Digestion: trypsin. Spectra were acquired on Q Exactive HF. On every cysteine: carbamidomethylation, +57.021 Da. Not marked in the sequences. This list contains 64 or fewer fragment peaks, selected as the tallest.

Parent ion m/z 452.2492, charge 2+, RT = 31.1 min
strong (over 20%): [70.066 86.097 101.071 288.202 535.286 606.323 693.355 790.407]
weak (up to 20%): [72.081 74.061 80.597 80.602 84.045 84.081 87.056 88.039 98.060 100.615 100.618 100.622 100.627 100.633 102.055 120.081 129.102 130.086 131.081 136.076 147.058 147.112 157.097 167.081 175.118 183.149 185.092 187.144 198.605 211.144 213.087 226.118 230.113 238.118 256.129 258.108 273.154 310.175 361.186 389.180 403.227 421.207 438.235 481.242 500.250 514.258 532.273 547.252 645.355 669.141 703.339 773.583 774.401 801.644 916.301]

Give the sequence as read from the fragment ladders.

The 2+ precursor ion, m/z 452.2492, has neutral mass 902.484 Da.

y ladder, starting at 19.018 for water plus a proton, read from the C-terminus:
y1 147.112: +128.094 = K
y2 310.175: +163.063 = Y
y3 438.235: +128.060 = Q
y4 535.286: +97.051 = P
y5 606.323: +71.037 = A
y6 693.355: +87.032 = S
y7 790.407: +97.052 = P
Going from the last y ion to the whole peptide (MH+): 113.08 = L/I

Result: LPSAPQYK, 902.486 Da (calculated). The masses do not tell L from I, so that choice is not read from the ladders.

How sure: confident
Peak assignments: 147.112 y1, 310.175 y2, 438.235 y3, 535.286 y4, 606.323 y5, 693.355 y6, 790.407 y7, 211.144 b2, 129.102 y1-18, 130.086 y1-17, 421.207 y3-17, 183.149 a2, 157.097 int. PS-28, 167.081 int. PS-18, 185.092 int. PS, 226.118 int. PQ, 238.118 int. PSA-18, 256.129 int. PSA, 389.180 int. PQY, 481.242 int. PSAPQ, 70.066 imm P, 84.045 imm Q-17, 84.081 imm K-17, 86.097 imm L/I, 101.071 imm Q, 136.076 imm Y